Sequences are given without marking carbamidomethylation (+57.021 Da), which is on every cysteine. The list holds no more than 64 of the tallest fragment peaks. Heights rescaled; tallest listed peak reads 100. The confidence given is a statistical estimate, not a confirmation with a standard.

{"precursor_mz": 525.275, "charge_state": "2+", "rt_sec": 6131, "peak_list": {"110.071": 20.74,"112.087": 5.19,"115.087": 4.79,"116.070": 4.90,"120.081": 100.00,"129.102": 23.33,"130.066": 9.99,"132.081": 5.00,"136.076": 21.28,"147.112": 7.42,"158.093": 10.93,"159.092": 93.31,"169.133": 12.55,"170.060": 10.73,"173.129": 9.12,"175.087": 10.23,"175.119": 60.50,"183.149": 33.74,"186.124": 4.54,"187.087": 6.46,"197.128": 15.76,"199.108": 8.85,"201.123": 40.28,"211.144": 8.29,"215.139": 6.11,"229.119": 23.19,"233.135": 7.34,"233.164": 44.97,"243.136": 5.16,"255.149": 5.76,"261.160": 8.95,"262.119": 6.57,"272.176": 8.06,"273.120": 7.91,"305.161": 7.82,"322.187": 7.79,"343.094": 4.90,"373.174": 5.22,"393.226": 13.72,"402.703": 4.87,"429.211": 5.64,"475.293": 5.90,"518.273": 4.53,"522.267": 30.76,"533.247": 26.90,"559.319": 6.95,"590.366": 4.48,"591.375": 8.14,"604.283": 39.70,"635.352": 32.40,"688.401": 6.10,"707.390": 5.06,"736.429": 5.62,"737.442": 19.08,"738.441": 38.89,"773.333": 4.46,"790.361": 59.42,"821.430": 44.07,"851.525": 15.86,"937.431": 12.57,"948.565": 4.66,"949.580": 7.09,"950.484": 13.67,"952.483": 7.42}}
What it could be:
  VEWLEAFR	very strong
Molecular formula: C50H72N12O13 | Explained intensity: 44% | Bonds covered: 6 of 7 | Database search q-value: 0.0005 | Protein: Activator of Hsp90 ATPase homologue 1/2-like C-terminal domain-containing protein (Rmet_0702, Q1LQI8) | Protein positions: 78-85 | Taxon: Cupriavidus metallidurans | Measured neutral mass: 1048.535 Da | Order not shown by the fragments: V1-E2
What each peak is: imm R-NH3 (112.087); imm F (120.081); y1-NH3 (158.093); imm W (159.092); y1 (175.119); a2 (201.123); internal LE-CO (215.139); b2 (229.119); internal LE (243.136); y2-NH3 (305.161); y2 (322.187); y3 (393.226); y6-NH3 2+ (402.703); internal EWL (429.211); y4 (522.267); y5 (635.352); y6 (821.430)

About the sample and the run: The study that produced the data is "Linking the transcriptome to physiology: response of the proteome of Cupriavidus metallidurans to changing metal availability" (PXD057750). Biological source: Cupriavidus metallidurans CH34. Recorded for this sample: medium: Tris-buffered mineral salt medium with sodium gluconate. Proteins were subjected to digestion with trypsin. Mass spectrometer Orbitrap Exploris 480, fragmentation HCD.